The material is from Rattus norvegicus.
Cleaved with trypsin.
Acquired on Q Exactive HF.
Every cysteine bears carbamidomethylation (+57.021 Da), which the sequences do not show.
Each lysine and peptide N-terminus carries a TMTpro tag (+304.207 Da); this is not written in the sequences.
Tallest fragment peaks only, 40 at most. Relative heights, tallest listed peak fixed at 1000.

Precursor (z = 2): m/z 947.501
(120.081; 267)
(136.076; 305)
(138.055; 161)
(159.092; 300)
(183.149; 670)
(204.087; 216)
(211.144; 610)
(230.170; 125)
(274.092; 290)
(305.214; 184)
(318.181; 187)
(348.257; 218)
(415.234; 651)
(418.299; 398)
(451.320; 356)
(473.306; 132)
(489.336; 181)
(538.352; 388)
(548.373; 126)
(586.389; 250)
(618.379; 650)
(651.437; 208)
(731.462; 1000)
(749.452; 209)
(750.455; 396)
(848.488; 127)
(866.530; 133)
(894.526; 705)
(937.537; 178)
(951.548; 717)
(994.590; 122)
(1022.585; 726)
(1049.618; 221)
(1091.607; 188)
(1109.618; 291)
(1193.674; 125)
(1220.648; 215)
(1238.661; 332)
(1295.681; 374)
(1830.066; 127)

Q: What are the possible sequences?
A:
#1 LAELYGASEGPSPLW [0.99]

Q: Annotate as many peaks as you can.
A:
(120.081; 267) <unknown>
(136.076; 305) <imm Y>
(138.055; 161) <unknown>
(159.092; 300) <imm W>
(183.149; 670) <int PL-CO>
(204.087; 216) <unknown>
(211.144; 610) <int PL>
(230.170; 125) <unknown>
(274.092; 290) <unknown>
(305.214; 184) <cleaved tag>
(318.181; 187) <y2>
(348.257; 218) <unknown>
(415.234; 651) <y3>
(418.299; 398) <b1>
(451.320; 356) <unknown>
(473.306; 132) <unknown>
(489.336; 181) <b2>
(538.352; 388) <unknown>
(548.373; 126) <unknown>
(586.389; 250) <unknown>
(618.379; 650) <b3>
(651.437; 208) <unknown>
(731.462; 1000) <b4>
(749.452; 209) <unknown>
(750.455; 396) <unknown>
(848.488; 127) <unknown>
(866.530; 133) <a5>
(894.526; 705) <b5>
(937.537; 178) <unknown>
(951.548; 717) <b6>
(994.590; 122) <a7>
(1022.585; 726) <b7>
(1049.618; 221) <unknown>
(1091.607; 188) <b8-H2O>
(1109.618; 291) <b8>
(1193.674; 125) <unknown>
(1220.648; 215) <b9-H2O>
(1238.661; 332) <b9>
(1295.681; 374) <b10>
(1830.066; 127) <unknown>

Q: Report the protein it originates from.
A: Cadherin-20 (Cdh20, Q5DWV1), residues 787 to 801.

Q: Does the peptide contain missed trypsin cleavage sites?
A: It has none.

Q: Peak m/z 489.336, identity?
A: The signal at m/z 489.336 is annotated b2: the first 2 residues (LA), charge 1+.

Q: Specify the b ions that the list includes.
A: b1, b2, b3, b4, b5, b6, b7, b8, b9 and b10.